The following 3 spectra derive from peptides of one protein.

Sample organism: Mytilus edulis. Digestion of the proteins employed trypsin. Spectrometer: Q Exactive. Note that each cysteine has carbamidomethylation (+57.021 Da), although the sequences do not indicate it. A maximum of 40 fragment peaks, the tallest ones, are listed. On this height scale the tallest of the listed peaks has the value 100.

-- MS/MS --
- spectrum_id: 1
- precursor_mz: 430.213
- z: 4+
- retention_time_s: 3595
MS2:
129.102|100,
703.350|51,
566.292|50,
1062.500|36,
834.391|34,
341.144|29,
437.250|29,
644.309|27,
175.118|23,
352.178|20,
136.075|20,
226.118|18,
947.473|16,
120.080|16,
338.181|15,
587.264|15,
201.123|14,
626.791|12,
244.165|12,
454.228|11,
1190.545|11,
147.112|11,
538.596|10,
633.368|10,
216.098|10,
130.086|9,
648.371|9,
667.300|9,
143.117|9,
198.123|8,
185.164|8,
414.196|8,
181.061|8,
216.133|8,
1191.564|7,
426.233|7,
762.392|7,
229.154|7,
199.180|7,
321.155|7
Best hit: SQSKPQDIMHEVYR
Conf.: secure
Identified fragments:
- 175.118: y1
- 338.181: y2
- 437.250: y3
- 566.292: y4
- 703.350: y5
- 352.178: y5^2
- 834.391: y6
- 947.473: y7
- 1062.500: y8
- 644.309: y10^2
- 216.098: b2
- 321.155: y2-NH3
- 587.264: y9-NH3^2
- 414.196: b4-NH3
- 198.123: int PQ-CO
- 216.133: int SK
- 226.118: int PQ
- 341.144: int PQD
- 454.228: int PQDI
- 136.075: immonium Y

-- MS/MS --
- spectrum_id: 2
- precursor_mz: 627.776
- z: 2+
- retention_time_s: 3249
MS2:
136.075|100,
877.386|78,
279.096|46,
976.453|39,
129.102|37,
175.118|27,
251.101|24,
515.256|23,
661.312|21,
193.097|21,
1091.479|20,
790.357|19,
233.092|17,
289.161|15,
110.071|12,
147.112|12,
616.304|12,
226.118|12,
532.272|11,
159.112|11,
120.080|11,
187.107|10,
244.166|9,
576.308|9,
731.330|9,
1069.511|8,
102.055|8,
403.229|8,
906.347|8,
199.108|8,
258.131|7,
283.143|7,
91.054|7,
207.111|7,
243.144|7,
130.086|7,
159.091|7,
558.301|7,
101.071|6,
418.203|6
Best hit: YDVSEEEVER
Conf.: secure
Identified fragments:
- 175.118: y1
- 403.229: y3
- 532.272: y4
- 661.312: y5
- 790.357: y6
- 877.386: y7
- 976.453: y8
- 1091.479: y9
- 279.096: b2
- 251.101: a2
- 159.112: int VS-CO
- 187.107: int VS
- 102.055: immonium E
- 136.075: immonium Y

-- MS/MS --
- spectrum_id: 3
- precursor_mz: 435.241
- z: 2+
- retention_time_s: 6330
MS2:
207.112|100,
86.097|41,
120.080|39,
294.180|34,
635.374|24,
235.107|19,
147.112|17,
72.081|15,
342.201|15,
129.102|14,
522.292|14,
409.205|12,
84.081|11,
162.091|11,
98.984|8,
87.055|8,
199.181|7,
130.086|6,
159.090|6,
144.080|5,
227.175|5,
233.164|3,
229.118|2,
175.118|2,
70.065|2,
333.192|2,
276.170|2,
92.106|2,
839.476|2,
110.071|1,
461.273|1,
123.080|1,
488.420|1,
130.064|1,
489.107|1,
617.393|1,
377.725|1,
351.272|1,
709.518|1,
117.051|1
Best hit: SFLLDFK
Conf.: secure
Identified fragments:
- 147.112: y1
- 294.180: y2
- 409.205: y3
- 522.292: y4
- 635.374: y5
- 235.107: b2
- 461.273: b4
- 129.102: y1-H2O
- 130.086: y1-NH3
- 276.170: y2-H2O
- 207.112: a2
- 199.181: int LL-CO
- 227.175: int LL
- 229.118: int LD
- 342.201: int LLD
- 84.081: immonium K-NH3
- 86.097: immonium L/I
- 120.080: immonium F

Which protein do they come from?
non-specific serine/threonine protein kinase (MEDL_55897, A0A8S3UD62).

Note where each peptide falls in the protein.
YDVSEEEVER (301-310), SQSKPQDIMHEVYR (420-433), SFLLDFK (476-482).

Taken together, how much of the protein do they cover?
31 of its 605 residues (5%).